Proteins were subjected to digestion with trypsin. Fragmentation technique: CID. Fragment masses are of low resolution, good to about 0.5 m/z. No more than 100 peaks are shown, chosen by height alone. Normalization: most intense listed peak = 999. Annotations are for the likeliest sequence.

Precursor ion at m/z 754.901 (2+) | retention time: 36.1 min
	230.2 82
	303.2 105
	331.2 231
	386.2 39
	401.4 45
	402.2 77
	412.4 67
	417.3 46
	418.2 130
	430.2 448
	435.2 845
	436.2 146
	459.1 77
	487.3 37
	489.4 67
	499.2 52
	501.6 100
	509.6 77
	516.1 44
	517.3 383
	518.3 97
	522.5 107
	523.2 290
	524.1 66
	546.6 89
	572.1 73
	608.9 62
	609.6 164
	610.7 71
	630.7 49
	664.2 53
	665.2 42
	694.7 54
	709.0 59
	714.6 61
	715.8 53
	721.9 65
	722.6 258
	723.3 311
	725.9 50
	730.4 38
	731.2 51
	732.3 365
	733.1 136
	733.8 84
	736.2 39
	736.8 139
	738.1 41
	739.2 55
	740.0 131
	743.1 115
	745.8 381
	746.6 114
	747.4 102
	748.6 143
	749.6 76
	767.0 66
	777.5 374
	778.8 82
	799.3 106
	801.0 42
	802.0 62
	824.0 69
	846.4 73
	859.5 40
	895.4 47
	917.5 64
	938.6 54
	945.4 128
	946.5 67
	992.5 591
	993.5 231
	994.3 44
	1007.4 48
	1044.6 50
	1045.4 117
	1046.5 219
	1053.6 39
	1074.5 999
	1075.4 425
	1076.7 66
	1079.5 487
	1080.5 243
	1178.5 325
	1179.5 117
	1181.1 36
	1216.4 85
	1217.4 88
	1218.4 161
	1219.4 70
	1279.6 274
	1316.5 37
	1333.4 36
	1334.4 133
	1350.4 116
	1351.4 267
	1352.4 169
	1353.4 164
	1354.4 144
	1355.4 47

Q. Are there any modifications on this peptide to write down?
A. Yes; a TMT 6/10/11-plex tag on the N-terminus.

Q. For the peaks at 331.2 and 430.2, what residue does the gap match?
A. Spacing 99.0 -> valine (V), residue mass 99.1.

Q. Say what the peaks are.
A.
m/z 303.2: a1
m/z 331.2: b1
m/z 402.2: a2
m/z 418.2: y3-NH3
m/z 430.2: b2
m/z 435.2: y3
m/z 436.2: y3 isotope
m/z 489.4: a3
m/z 499.2: b3-H2O
m/z 517.3: b3
m/z 518.3: b3 isotope
m/z 732.3: y6
m/z 733.1: y6 isotope
m/z 745.8: parent-H2O²⁺
m/z 777.5: b5
m/z 895.4: y7
m/z 917.5: a7
m/z 945.4: b7
m/z 946.5: b7 isotope
m/z 992.5: y8
m/z 993.5: y8 isotope
m/z 1046.5: a8
m/z 1074.5: b8
m/z 1075.4: b8 isotope
m/z 1079.5: y9
m/z 1080.5: y9 isotope
m/z 1178.5: y10
m/z 1179.5: y10 isotope

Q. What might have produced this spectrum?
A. (tmt)-TVSPYPAEPYR (almost certain)

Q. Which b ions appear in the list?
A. b1, b2, b3, b5, b7 and b8.